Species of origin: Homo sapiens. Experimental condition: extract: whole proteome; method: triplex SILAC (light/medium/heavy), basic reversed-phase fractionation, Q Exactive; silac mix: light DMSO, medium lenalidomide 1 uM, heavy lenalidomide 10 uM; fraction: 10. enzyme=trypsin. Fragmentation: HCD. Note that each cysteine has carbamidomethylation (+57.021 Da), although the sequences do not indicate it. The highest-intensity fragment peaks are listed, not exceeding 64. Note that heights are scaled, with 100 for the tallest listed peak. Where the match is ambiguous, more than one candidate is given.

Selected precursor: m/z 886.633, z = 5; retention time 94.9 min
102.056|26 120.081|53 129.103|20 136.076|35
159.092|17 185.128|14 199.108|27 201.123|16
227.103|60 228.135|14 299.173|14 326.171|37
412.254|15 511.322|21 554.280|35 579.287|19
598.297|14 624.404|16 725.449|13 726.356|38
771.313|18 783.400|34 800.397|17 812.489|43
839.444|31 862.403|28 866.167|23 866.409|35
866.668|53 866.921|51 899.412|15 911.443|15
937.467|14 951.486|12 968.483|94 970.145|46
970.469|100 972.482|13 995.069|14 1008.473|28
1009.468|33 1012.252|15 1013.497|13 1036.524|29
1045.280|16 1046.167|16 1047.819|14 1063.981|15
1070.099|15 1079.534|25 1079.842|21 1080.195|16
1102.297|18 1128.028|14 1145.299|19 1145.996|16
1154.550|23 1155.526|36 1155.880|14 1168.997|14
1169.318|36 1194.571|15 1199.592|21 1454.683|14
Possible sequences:
* EAHQLFLEPEVLDPESVELKWSEPNEEELIKFMCGEK - 90%
Monoisotopic mass: 4428.1182 Da | Backbone bonds with an ion: 11 of 36 | Taxon: Homo sapiens | Measured neutral mass: 4428.129 Da | Residues the ladder does not order: E1-L5, P9-E10, P14-E23, P24-I30, F32-K37
Matched peaks: 771.313 -> y6, 899.412 -> y7, 862.403 -> y14 2+, 1454.683 -> y24 2+, 1008.473 -> y25 3+, 1046.167 -> y26 3+, 1154.550 -> y29 3+, 579.287 -> b5, 726.356 -> b6, 839.444 -> b7, 968.483 -> b8, 1194.571 -> b10, 129.103 -> y1-H2O, 554.280 -> y9-H2O 2+, 1079.534 -> b19-H2O 2+, 102.056 -> a1, 326.171 -> int(PEV), 120.081 -> imm F, 159.092 -> imm W